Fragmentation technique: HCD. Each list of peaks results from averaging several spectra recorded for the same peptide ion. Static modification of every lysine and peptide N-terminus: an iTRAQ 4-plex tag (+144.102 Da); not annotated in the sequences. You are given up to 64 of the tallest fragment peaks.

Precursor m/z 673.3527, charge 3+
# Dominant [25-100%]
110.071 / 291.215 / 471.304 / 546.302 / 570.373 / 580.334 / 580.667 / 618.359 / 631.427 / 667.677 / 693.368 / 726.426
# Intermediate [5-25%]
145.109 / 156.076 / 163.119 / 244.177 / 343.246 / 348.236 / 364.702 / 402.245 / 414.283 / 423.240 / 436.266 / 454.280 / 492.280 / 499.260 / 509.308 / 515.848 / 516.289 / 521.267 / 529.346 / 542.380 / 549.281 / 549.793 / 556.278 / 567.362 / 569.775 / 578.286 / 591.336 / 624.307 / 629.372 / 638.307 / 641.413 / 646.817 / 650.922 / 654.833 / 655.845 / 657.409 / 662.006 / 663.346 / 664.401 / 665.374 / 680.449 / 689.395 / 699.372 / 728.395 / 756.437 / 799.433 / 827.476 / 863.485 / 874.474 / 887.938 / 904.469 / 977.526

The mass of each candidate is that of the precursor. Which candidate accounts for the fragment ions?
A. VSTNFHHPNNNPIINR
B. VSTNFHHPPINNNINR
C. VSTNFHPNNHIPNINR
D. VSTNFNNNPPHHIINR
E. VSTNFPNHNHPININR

Answer E: VSTNFPNHNHPININR.

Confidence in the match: secure
What each peak is: 726.426: y6 | 693.368: b5 | 110.071: Imm-H | 546.302: b4 | 667.677: precursor-NH3+++ | 145.109: intact tag | 663.346: y11++ | 578.286: b9++ | 863.485: y7 | 665.374: a5 | 516.289: y4 | 402.245: y3 | 629.372: y5 | 646.817: b10++ | 244.177: b1 | 904.469: b7 | 977.526: y8 | 654.833: y11-NH3++ | 499.260: y4-NH3 | 887.938: y15++ | 521.267: b8++ | 549.281: y9-NH3++ | 569.775: b9-NH3++ | 638.307: b10-NH3++